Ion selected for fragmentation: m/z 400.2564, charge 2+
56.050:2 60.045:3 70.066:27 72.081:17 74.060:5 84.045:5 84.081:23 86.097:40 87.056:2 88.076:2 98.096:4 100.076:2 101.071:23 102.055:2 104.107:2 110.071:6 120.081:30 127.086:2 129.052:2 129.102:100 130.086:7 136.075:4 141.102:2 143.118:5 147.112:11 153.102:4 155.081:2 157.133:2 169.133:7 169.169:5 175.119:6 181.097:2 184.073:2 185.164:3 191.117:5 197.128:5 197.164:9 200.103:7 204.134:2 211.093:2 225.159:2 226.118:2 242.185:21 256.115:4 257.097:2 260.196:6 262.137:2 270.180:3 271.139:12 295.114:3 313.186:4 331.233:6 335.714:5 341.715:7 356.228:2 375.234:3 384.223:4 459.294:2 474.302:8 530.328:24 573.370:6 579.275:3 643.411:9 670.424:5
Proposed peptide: VVAAQALK (98%)
Molecular formula: C36H66N10O10; Calculated mass: 798.4963 Da; Bonds covered: 5 of 7; Precursor neutral mass: 798.498 Da
Assigned peaks: 129.102 is y1-H2O, 86.097 is imm L/I, 530.328 is y5, 101.071 is imm Q, 84.081 is imm K-NH3, 242.185 is a3, 72.081 is imm V, 271.139 is internal AAQ, 147.112 is y1, 130.086 is y1-NH3, 260.196 is y2, 331.233 is y3, 84.045 is imm Q-NH3, 313.186 is internal QAL, 384.223 is internal AQAL, 270.180 is b3, 459.294 is y4

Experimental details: Conditions of this sample: material: liver. Protein digestion was performed with trypsin. The spectra were recorded with HCD fragmentation.